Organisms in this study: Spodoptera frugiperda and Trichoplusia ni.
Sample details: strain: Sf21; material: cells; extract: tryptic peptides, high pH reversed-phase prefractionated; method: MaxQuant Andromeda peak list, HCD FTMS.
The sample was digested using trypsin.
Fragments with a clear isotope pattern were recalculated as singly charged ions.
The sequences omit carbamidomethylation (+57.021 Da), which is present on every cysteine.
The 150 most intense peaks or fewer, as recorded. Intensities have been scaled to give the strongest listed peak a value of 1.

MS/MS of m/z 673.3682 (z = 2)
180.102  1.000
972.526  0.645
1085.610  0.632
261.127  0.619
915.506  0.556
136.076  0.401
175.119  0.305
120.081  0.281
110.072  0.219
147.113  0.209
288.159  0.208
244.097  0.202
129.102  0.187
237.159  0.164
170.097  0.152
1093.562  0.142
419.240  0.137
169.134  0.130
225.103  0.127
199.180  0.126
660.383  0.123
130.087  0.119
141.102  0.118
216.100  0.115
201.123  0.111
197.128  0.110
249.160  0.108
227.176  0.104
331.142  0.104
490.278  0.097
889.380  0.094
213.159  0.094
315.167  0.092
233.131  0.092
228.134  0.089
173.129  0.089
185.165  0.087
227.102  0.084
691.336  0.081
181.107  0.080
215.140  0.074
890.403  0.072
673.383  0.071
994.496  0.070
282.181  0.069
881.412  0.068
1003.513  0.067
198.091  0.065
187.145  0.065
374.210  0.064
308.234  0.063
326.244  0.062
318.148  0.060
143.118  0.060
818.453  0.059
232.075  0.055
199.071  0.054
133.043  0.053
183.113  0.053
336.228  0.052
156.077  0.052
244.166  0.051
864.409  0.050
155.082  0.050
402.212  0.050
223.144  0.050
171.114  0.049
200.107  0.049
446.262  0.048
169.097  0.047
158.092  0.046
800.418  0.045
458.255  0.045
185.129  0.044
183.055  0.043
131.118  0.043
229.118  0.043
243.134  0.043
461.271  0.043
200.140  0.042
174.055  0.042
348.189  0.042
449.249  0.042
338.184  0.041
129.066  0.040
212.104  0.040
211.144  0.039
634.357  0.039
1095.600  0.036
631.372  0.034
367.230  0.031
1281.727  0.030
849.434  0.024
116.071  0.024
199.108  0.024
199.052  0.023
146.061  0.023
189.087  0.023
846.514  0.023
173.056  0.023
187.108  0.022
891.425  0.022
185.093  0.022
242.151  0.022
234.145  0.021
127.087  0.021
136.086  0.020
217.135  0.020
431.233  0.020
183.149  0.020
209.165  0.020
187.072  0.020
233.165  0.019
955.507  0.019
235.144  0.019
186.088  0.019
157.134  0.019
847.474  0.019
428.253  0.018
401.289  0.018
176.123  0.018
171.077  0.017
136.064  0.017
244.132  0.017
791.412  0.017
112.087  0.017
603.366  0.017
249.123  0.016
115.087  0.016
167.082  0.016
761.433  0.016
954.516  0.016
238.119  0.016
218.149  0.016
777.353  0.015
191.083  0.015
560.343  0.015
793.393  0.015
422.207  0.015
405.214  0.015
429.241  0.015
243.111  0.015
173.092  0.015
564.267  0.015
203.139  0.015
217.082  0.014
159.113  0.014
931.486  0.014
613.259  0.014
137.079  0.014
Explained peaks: 972.526 is y10; 1085.610 is y11; 261.127 is b2; 915.506 is y9; 175.119 is y1; 120.081 is imm(F); 419.240 is y3; 660.383 is y6; 216.100 is internal GTG; 197.128 is b2-CH4SO; 490.278 is y4; 233.131 is a2; 282.181 is internal LAP; 374.210 is b3; 318.148 is internal M[Oxidation]IG; 818.453 is y8; 402.212 is y3-NH3; 158.092 is y1-NH3; 458.255 is y9 2+; 449.249 is y9-H2O 2+; 212.104 is internal GPG; 242.151 is internal GLA; 431.233 is b4; 955.507 is y10-NH3; 176.123 is y1 13C; 112.087 is imm(R-NH3); 603.366 is y5; 761.433 is y7; 954.516 is y10-H2O
Likeliest peptide: IM[Oxidation]IGPGTGLAPFR (prob. 99%)
Modified residues: oxidation on M2
Calculated mass: 1344.7224 Da
Matched intensity: 36%
Bond coverage: 10 of 12
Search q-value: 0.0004
Precursor neutral mass: 1344.722 Da
Specificity: one end was not made by the enzyme